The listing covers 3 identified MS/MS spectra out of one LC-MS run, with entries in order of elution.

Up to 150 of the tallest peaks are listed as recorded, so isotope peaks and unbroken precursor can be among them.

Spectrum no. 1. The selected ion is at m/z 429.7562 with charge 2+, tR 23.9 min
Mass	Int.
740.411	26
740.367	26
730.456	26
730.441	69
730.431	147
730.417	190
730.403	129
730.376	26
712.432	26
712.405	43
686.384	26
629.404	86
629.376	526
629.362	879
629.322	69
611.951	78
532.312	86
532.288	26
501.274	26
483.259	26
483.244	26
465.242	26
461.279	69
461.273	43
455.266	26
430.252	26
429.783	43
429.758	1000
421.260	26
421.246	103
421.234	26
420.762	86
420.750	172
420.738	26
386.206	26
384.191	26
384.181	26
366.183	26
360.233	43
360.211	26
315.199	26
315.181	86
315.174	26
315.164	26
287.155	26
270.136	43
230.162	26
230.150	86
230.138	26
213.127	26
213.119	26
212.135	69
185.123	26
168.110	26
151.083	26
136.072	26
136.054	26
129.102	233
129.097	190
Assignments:
ion	m/z
y5+	461.273
y6+	532.312
y7+	629.362
y7++	315.181
y8+	730.403
b2+	230.150
b8+	712.405
y1-H2O+	129.102
b2-NH3+	213.127
precursor-H2O++	420.750
precursor-NH3++	421.246
precursor++	429.758
TGGV internal	315.164
PATGG internal	384.191
PATGGV internal	483.259
Candidate: KTPATGGVK (confidence 99%)
Elemental formula: C37H67N11O12; Calculated monoisotopic mass: 857.4971 Da; Error: +0.9 ppm; Order taken from the database: T5-V8

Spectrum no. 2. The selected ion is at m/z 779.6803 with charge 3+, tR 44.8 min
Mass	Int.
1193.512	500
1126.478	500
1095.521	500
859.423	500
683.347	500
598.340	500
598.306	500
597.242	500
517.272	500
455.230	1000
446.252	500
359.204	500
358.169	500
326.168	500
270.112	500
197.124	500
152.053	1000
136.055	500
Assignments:
ion	m/z
y3+	359.204
y5+	597.242
y12+	1193.512
b4+	358.169
b5+	455.230
b7+	683.347
y6-H3PO4+	598.340
y12-H3PO4+	1095.521
b3-NH3+	270.112
Candidate: QASAPVEESASSPGGNGDVAS[+79.9663]PSR (confidence 90%)
Elemental formula: C90H146N29O42P; Calculated monoisotopic mass: 2335.9918 Da; Error: +11.7 ppm; Protein's organism: Chlamydomonas reinhardtii; Order taken from the database: Q1-A4, V6-E7, E8-S12, P13-V19, A20-S21, P22-R24

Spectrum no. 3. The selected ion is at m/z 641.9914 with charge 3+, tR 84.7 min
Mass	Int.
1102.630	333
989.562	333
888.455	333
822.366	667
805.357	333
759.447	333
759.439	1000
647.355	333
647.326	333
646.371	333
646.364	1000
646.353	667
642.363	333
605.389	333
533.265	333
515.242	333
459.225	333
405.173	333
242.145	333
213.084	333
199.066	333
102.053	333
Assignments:
ion	m/z
y4+	533.265
y5+	646.353
y6+	759.439
b7+	822.366
Candidate: LSESEFELTELLQEEK (confidence 90%)
Elemental formula: C84H134N18O33; Calculated monoisotopic mass: 1922.9361 Da; Error: +8.5 ppm; Protein's organism: Chlamydomonas reinhardtii; Order taken from the database: L1-E7, L8-E10, Q13-K16

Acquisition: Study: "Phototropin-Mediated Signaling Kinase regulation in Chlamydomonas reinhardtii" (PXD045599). The sample derives from Chlamydomonas reinhardtii. Proteins were cut into peptides with trypsin. Acquisition was done on TripleTOF 5600.